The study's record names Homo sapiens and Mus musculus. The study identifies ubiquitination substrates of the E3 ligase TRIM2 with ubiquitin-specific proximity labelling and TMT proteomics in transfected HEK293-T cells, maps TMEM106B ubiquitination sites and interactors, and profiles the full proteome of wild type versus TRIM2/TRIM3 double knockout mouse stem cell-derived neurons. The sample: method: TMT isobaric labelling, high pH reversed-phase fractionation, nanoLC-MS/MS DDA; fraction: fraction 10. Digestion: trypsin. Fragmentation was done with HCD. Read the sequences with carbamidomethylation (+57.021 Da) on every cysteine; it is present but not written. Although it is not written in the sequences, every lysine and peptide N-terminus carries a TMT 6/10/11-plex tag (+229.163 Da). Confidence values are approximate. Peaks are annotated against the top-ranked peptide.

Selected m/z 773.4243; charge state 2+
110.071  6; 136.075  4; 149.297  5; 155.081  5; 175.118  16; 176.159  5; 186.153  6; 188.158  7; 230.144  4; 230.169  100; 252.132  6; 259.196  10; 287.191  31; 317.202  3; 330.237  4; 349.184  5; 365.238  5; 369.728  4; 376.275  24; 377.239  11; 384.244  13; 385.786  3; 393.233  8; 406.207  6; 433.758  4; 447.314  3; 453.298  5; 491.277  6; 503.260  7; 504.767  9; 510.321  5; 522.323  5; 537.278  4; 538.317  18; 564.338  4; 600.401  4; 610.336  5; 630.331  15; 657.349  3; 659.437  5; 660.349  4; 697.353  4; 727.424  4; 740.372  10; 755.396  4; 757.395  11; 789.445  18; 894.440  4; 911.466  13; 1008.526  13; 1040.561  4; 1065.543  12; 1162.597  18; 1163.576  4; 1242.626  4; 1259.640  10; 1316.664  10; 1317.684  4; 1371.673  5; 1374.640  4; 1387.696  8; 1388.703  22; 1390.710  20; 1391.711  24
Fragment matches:
mz,ion
175.12,y1 +R
660.35,y6
757.40,y7 +P
911.47,y9 +PG
1008.53,y10 +P
504.77,y10^2
1065.54,y11 +G
1162.60,y12 +P
1259.64,y13 +P
630.33,y13^2
287.19,b1 +G
384.24,b2 +P
538.32,b4 +PG
789.45,b7 +PPG
1040.56,b10 +PPG
740.37,y7-17
894.44,y9-17
1242.63,y13-17
259.20,a1
453.30,a3
510.32,a4
252.13,int(PPG)
349.18,int(PPGP)
406.21,int(PGPPG)
503.26,int(PPGPPG)
230.17,whole tag
Peptide candidates:
1. GPPGPPGPPGPSFR - confident
Modifications: only the fixed ones
Calculated monoisotopic mass: 1544.8303 Da
Mass error: +2.5 ppm
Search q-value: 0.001
Order not fixed by the main ion series: P6-G7, P9-G10, P11-F13